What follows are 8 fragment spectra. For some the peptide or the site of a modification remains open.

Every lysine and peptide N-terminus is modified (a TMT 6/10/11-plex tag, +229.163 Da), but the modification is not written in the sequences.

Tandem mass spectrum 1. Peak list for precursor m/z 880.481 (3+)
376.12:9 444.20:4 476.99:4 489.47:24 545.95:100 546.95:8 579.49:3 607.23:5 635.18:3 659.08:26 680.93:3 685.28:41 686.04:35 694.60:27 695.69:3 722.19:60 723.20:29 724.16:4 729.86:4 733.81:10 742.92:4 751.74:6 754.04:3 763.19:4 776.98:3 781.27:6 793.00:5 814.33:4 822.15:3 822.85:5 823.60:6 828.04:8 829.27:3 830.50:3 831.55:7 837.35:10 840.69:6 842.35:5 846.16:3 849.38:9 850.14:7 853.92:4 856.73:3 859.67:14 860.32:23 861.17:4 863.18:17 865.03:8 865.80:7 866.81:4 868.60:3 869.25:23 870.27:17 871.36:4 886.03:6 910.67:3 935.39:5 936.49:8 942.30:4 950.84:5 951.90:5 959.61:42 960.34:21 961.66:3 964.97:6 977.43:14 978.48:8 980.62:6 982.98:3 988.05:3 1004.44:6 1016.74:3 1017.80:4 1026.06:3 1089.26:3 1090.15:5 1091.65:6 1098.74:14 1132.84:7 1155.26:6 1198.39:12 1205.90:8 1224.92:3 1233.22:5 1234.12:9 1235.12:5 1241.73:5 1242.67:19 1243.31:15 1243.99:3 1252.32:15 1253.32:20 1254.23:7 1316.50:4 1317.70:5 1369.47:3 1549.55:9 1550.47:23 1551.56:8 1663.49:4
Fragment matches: 376.12 [y1] | 977.43 [y4] | 489.47 [y4(2+)] | 545.95 [y5(2+)] | 1316.50 [y7] | 659.08 [y7(2+)] | 694.60 [y8(2+)] | 751.74 [y9(2+)] | 837.35 [y11(2+)] | 886.03 [y12(2+)] | 959.61 [y13(2+)] | 1098.74 [y15(2+)] | 444.20 [b2] | 607.23 [b3] | 722.19 [b4] | 869.25 [b5] | 1252.32 [b9] | 1549.55 [b12] | 960.34 [y4-NH3] | 685.28 [y8-H2O(2+)] | 723.20 [b4 iso1] | 978.48 [y4 iso1]
Peptide call: TLYDFPGNDAE[-18.0106]DLPFKK
Assignment confidence: 0.75
Other possibilities: TLYDFPGNDAED[-18.0106]LPFKK, probability 0.10
Protein's organism: Homo sapiens

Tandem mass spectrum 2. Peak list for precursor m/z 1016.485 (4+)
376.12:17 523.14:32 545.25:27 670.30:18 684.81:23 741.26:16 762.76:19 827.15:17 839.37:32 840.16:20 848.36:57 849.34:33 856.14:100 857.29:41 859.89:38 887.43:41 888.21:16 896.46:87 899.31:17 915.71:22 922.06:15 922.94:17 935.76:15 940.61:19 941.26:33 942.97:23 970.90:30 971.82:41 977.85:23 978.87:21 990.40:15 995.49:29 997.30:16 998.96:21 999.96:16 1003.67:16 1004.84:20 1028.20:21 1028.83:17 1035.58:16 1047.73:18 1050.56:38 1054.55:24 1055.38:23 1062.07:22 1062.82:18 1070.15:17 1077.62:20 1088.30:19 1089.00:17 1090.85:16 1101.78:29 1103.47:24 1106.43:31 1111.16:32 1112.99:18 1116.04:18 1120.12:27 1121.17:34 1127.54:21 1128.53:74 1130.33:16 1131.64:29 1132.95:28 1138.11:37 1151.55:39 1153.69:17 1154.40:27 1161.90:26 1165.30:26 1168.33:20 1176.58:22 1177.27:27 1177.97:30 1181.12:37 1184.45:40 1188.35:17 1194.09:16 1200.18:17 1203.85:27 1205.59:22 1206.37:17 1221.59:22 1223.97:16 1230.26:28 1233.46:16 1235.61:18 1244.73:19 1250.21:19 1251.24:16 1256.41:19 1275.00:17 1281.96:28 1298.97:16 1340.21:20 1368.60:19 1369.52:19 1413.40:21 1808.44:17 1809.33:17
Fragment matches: 376.12 [y1] | 523.14 [y2] | 670.30 [y3] | 1368.60 [y10] | 684.81 [y10(2+)] | 762.76 [y12(2+)] | 1004.84 [y17(2+)] | 1054.55 [y18(2+)] | 1128.53 [y19(2+)] | 1184.45 [y20(2+)] | 1235.61 [y21(2+)] | 848.36 [b6] | 1050.56 [b8] | 1028.20 [b17(2+)] | 1177.27 [b20(2+)] | 1205.59 [b21(2+)] | 1233.46 [b10-H2O] | 856.14 [y5 or y14(2+)] | 849.34 [b6 iso1] | 1369.52 [y10 iso1]
Peptide call: TDADSESDNSDNNTIFVQGLGEGVSTD[-18.0106]QVGEFFK
Assignment confidence: 0.40
Other possibilities: TDADSESDNSDNNTIFVQGLGEGVST[-18.0106]DQVGEFFK, probability 0.25; TDADSESDNSDNNTIFVQGLGEGVS[-18.0106]TDQVGEFFK, probability 0.10; anything else, probability 0.25

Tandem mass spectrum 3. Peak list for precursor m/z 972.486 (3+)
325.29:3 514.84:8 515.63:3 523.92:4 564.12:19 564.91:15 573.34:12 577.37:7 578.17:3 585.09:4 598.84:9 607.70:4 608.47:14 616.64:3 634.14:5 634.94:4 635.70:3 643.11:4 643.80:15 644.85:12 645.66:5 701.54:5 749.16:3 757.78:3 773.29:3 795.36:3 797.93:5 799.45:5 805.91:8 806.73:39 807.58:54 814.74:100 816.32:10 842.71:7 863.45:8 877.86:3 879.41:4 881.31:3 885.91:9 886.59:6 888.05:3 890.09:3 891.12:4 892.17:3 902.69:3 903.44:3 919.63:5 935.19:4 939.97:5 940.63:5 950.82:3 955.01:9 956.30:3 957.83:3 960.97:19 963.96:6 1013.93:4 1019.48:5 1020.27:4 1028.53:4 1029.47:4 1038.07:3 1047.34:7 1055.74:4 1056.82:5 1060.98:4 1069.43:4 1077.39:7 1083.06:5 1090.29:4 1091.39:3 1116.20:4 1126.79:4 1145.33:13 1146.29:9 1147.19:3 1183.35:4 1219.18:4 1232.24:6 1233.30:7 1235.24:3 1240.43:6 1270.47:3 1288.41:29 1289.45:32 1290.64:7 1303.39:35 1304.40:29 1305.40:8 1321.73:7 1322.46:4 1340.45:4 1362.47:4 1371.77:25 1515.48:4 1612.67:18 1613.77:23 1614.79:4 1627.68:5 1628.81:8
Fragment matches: 1090.29 [y9] | 1288.41 [y11] | 1515.48 [y13] | 1612.67 [y14] | 806.73 [y14(2+)] | 885.91 [y16(2+)] | 1145.33 [b9] | 573.34 [b9(2+)] | 1303.39 [b11] | 1627.68 [b14] | 814.74 [b14(2+)] | 1270.47 [y11-H2O] | 805.91 [b14-NH3(2+) or b14-H2O(2+)] | 1091.39 [y9 iso1] | 1146.29 [b9 iso1] | 1304.40 [b11 iso1]
Peptide call: YPSPPMGSVSAPNLPTAEDNLE[-18.0106]YVR
Assignment confidence: 0.35
Other possibilities: YPSPPMGSVSAPNLPTAED[-18.0106]NLEYVR, probability 0.25; YPSPPMGSVSAPNLPT[-18.0106]AEDNLEYVR, probability 0.15; YPSPPMGSVSAPNLPTAE[-18.0106]DNLEYVR, probability 0.10; anything else, probability 0.15
Protein's organism: Homo sapiens

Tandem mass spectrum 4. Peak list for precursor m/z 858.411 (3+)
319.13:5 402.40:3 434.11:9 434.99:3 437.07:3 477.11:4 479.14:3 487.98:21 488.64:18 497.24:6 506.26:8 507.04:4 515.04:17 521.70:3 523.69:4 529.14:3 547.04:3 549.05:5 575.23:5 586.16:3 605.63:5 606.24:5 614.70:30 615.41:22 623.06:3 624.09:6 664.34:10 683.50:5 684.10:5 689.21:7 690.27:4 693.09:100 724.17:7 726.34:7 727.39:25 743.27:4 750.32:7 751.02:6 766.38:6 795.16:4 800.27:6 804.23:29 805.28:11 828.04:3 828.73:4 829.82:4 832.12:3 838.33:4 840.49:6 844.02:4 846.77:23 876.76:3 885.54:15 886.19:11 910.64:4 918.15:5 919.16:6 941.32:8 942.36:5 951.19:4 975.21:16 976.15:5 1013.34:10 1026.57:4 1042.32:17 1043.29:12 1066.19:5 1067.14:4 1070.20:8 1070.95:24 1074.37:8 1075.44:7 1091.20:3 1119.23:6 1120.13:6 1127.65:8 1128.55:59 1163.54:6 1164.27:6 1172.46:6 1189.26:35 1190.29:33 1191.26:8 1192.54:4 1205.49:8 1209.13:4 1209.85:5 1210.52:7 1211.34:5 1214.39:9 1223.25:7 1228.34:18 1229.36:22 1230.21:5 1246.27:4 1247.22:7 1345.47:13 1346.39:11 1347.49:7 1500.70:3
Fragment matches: 477.11 [y2] | 941.32 [y6] | 1042.32 [y7] | 693.09 [y10(2+)] | 750.32 [y11(2+)] | 885.54 [y14(2+)] | 575.23 [b3] | 689.21 [b4] | 804.23 [b5] | 918.15 [b6] | 975.21 [b7] | 1074.37 [b8] | 1189.26 [b9] | 1246.27 [b10] | 1345.47 [b11] | 1013.34 [b16(2+)] | 1229.36 [b10-NH3] | 614.70 [b10-H2O(2+) or y8(2+)] | 664.34 [y9(2+) or b11-H2O(2+)] | 1228.34 [y8 or b10-H2O] | 805.28 [b5 iso1] | 942.36 [y6 iso1] | 976.15 [b7 iso1] | 1043.29 [y7 iso1] | 1190.29 [b9 iso1] | 1230.21 [b10-NH3 iso1] | 1346.39 [b11 iso1]
Peptide call: Q[-17.0265]YANDNGVDGVWTYDDATK
Assignment confidence: 0.60
Other possibilities: QYAN[-17.0265]DNGVDGVWTYDDATK, probability 0.10; anything else, probability 0.30

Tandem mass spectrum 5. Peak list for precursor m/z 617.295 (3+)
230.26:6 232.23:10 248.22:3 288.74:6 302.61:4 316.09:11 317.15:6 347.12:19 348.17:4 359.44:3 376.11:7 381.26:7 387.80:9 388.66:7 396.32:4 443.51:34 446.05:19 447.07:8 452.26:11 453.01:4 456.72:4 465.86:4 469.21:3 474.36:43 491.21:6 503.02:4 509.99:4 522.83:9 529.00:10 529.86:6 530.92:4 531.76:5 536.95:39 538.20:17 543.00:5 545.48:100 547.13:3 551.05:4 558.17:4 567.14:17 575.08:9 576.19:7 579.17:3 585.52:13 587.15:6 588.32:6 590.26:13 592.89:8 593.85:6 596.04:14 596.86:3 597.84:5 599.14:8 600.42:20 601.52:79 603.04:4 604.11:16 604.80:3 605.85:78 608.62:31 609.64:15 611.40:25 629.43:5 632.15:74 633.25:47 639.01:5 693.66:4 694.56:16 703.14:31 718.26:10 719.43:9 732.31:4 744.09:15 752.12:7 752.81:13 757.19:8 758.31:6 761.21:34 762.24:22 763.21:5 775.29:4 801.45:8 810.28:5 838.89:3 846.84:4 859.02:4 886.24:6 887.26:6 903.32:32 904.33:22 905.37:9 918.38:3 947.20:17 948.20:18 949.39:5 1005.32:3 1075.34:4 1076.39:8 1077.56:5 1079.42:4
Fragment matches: 232.23 [y2] | 347.12 [y3] | 446.05 [y4] | 575.08 [y5] | 632.15 [y6] | 761.21 [y7] | 947.20 [y8] | 474.36 [y8(2+)] | 1075.34 [y9] | 538.20 [y9(2+)] | 567.14 [y10(2+)] | 491.21 [b2] | 604.11 [b3] | 718.26 [b4] | 775.29 [b5] | 903.32 [b6] | 452.26 [b6(2+)] | 545.48 [b7(2+)] | 703.14 [b10(2+)] | 752.81 [b11(2+)] | 611.40 [parent-H2O(3+)] | 904.33 [b6 iso1]
Peptide call: M[+15.9949]NINGQWEGEVN[+0.9840]GR
Assignment confidence: 0.98
Modified residues: oxidation on M1 and deamidation on N12; Monoisotopic mass: 1848.8628 Da; Backbone bonds with an ion: 11 of 13; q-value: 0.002; Protein's organism: Homo sapiens; Order taken from the database: M1-N2, G13-R14

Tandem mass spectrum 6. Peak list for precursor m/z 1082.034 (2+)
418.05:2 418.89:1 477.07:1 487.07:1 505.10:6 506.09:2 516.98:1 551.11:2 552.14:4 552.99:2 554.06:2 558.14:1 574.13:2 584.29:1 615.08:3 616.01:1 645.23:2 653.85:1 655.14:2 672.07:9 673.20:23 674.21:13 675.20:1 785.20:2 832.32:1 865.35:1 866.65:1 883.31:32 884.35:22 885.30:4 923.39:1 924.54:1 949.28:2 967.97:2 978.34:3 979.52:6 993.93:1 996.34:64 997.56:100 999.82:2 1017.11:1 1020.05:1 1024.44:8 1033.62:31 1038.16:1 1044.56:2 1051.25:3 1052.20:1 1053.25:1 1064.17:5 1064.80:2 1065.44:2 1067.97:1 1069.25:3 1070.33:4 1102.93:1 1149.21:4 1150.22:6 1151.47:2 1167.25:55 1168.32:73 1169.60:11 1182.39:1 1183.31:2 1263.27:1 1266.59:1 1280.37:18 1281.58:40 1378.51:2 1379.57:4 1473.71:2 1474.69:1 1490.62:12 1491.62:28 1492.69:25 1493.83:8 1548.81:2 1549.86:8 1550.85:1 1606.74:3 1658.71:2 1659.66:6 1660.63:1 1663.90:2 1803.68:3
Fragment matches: 615.08 [y6] | 672.07 [y7] | 785.20 [y8] | 1070.33 [y11] | 1167.25 [y12] | 1280.37 [y13] | 1490.62 [y15] | 505.10 [b3] | 673.20 [b5] | 883.31 [b7] | 996.34 [b8] | 1378.51 [b12] | 1491.62 [b13] | 1548.81 [b14] | 1069.25 [y12-H3PO4] | 1149.21 [y12-H2O] | 1182.39 [y13-H3PO4] | 978.34 [b8-H2O] | 506.09 [b3 iso1] | 616.01 [y6 iso1] | 884.35 [b7 iso1] | 1492.69 [b13 iso1]
Peptide call: MGSPAPLLPGDLLGGGSDS[+79.9663]I
Assignment confidence: 0.50
Other possibilities: MGSPAPLLPGDLLGGGS[+79.9663]DSI, probability 0.45
Protein's organism: Homo sapiens

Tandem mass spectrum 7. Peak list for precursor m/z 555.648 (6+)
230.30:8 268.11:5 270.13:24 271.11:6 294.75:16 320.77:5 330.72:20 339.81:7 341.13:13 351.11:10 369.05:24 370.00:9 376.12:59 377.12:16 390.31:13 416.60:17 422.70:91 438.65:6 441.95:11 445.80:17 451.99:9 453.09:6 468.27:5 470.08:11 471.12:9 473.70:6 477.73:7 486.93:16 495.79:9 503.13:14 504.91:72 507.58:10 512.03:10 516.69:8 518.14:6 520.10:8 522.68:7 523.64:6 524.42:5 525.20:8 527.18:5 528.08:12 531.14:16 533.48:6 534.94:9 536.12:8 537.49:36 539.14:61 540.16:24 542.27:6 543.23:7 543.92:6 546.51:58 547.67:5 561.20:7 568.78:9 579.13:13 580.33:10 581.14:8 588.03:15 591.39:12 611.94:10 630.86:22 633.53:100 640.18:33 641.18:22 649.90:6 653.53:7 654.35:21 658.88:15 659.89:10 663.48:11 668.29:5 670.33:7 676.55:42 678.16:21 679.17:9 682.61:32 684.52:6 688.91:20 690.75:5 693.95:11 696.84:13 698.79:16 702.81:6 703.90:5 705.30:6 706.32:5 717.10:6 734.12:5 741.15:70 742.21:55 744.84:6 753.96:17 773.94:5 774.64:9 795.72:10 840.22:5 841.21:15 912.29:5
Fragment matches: 376.12 [y1] | 539.14 [y2] | 270.13 [y2(2+)] | 640.18 [y3] | 741.15 [y4] | 504.91 [y7(2+)] | 579.13 [b3] | 678.16 [b4] | 633.53 [b7(2+)] | 561.20 [b3-H2O] | 377.12 [y1 iso1] | 540.16 [y2 iso1] | 679.17 [b4 iso1]
Peptide call: TFTVTEKPEVIDASELTPAVTTYK with an M+1 precursor
Assignment confidence: 0.99
Modified residues: only the fixed ones; Monoisotopic mass: 3326.8470 Da; Backbone bonds with an ion: 8 of 23; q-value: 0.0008; Protein's organism: Streptococcus sp.; Order taken from the database: T1-T3, T5-K7, P8-T17, P18-V20

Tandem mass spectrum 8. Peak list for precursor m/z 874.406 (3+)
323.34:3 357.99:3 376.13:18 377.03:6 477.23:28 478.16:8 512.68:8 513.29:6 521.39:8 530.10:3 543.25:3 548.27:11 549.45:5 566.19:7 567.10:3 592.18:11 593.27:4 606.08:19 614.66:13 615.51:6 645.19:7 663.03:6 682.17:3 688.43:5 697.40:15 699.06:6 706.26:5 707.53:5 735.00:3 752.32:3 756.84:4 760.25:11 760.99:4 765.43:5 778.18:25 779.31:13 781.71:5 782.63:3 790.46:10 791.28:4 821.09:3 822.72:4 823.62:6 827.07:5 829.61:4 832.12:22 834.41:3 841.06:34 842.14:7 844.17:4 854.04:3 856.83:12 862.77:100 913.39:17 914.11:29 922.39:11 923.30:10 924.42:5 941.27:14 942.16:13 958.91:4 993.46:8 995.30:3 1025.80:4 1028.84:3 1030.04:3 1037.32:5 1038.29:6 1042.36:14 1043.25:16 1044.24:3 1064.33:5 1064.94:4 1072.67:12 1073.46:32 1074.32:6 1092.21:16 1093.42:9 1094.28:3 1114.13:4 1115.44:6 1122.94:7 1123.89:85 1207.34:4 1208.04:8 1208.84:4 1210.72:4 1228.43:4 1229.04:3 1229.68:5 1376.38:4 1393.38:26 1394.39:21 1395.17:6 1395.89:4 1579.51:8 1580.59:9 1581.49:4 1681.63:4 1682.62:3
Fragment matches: 376.13 [y1] | 477.23 [y2] | 548.27 [y3] | 778.18 [y5] | 941.27 [y6] | 1042.36 [y7] | 1228.43 [y8] | 614.66 [y8(2+)] | 765.43 [y11(2+)] | 357.99 [b1] | 592.18 [b3] | 706.26 [b4] | 821.09 [b5] | 993.46 [b7] | 1092.21 [b8] | 1207.34 [b9] | 1393.38 [b11] | 697.40 [b11(2+)] | 1579.51 [b12] | 790.46 [b12(2+)] | 841.06 [b13(2+)] | 922.39 [b14(2+)] | 1037.32 [b16(2+)] | 1072.67 [b17(2+)] | 1123.89 [b18(2+)] | 645.19 [y4-H2O] | 760.25 [y5-H2O] | 913.39 [b14-H2O(2+)] | 377.03 [y1 iso1] | 478.16 [y2 iso1] | 549.45 [y3 iso1] | 593.27 [b3 iso1] | 779.31 [y5 iso1] | 1394.39 [b11 iso1] | 1580.59 [b12 iso1]
Peptide call: QYANDN[+0.9840]GVDGEWTYDDATK
Assignment confidence: 0.80
Other possibilities: QYAN[+0.9840]DNGVDGEWTYDDATK, probability 0.10
Protein's organism: Streptococcus sp.

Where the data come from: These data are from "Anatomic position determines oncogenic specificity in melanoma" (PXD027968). The sample was prepared from Homo sapiens. Experimental condition: strain: WM3918; material: melanoma cells; genotype: CRKL overexpression; extract: anti-V5 immunoprecipitation; multiplexed groups: V5-tagged CRKL bait (6 replicates) and untagged CRKL control (5 replicates). Protease: trypsin. Measured on Orbitrap Fusion Lumos (CID). Fragments were measured at unit resolution, so match them within 0.5 m/z.